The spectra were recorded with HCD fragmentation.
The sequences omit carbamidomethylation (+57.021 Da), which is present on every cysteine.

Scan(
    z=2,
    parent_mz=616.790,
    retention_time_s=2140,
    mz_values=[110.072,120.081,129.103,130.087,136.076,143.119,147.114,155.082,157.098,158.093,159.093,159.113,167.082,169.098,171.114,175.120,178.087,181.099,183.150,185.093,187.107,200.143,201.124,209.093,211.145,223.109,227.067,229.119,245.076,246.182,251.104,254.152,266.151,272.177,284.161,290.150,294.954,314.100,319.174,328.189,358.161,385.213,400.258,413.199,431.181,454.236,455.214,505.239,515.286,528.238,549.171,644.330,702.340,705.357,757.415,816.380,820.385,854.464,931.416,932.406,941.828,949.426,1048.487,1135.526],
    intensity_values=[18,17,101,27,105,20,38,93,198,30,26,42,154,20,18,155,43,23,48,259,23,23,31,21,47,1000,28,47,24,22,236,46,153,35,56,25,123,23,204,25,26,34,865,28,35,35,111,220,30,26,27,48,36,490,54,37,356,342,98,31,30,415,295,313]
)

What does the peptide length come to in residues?
The peptide has 12 residues.

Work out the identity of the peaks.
{"y1 +R": 175.120, "y3 +GS": 319.174, "y5 +GE": 505.239, "y7 +SL": 705.357, "y8 +D": 820.385, "y9 +E": 949.426, "y10 +V": 1048.487, "y11 +S": 1135.526, "b2 +PS": 185.093, "b3 +V": 284.161, "b5 +ED": 528.238, "y1-NH3": 158.093, "y9-H2O": 931.416, "y9-NH3": 932.406, "b2-H2O": 167.082, "b3-H2O": 266.151, "a2": 157.098, "LG-CO internal": 143.119, "SV-CO internal": 159.113, "SV-H2O internal": 169.098, "LG internal": 171.114, "SV internal": 187.107, "SL internal": 201.124, "ED-H2O internal": 227.067, "VE internal": 229.119, "ED internal": 245.076, "SVED internal": 431.181}

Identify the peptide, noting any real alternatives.
PSVEDSLGEGSR
Conf.: highly likely
Close rivals: none close

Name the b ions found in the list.
b2, b3 and b5.

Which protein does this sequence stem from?
182 kDa tankyrase-1-binding protein (TNKS1BP1, Q9C0C2), residues 1003 to 1014.